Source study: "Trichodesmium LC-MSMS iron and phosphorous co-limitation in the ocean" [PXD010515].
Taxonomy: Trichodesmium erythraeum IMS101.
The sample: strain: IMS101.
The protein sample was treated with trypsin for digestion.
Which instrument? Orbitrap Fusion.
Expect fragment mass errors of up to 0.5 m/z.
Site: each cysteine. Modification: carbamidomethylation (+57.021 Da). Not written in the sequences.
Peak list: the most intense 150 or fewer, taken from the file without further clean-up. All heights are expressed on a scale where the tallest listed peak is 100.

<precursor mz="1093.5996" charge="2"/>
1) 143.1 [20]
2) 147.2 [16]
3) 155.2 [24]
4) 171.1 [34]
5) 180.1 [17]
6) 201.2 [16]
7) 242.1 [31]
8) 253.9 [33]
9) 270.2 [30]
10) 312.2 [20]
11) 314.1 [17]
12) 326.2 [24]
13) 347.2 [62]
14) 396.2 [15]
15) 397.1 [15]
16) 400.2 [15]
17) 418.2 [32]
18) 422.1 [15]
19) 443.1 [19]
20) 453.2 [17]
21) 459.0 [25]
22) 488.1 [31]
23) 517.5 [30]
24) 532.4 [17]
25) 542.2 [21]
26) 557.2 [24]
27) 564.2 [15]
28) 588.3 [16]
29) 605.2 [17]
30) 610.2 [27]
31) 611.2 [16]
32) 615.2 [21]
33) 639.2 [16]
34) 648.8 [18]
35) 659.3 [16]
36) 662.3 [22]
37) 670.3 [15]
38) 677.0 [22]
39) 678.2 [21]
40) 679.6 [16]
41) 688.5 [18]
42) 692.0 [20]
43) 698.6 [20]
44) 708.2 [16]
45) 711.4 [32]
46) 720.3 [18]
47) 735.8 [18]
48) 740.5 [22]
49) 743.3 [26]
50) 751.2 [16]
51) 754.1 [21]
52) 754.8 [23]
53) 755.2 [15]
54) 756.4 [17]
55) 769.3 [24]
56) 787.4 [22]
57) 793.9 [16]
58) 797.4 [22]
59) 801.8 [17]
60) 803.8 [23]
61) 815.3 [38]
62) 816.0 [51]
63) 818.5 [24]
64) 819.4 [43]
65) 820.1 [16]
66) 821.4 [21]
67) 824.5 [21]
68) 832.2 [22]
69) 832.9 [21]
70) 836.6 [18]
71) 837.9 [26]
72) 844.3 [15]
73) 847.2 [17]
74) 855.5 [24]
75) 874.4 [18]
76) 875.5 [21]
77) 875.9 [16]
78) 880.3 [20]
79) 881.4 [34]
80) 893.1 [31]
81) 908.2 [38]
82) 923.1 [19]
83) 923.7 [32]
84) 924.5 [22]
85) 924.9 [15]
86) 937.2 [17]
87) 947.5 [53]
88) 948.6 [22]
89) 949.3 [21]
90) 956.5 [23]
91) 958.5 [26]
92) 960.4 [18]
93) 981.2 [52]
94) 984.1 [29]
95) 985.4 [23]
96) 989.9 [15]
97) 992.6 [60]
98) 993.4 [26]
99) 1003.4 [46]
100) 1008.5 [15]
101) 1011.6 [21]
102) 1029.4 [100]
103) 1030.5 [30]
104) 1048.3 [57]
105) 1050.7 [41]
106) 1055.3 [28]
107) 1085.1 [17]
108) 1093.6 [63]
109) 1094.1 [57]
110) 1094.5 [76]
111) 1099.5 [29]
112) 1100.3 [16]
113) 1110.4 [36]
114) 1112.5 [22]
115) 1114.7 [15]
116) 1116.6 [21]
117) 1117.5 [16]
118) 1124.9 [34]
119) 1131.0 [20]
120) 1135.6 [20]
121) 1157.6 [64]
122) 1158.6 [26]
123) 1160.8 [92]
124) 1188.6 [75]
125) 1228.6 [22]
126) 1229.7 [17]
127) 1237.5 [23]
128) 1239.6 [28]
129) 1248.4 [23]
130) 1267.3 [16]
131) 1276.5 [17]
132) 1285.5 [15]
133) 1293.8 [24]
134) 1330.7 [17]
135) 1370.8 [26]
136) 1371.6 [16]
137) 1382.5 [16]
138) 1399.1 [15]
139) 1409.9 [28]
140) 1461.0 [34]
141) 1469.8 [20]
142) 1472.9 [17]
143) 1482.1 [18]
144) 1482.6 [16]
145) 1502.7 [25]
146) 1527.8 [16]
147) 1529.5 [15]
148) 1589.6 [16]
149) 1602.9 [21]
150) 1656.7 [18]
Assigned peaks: none
Call: unassigned
Measured neutral mass: 2185.185 Da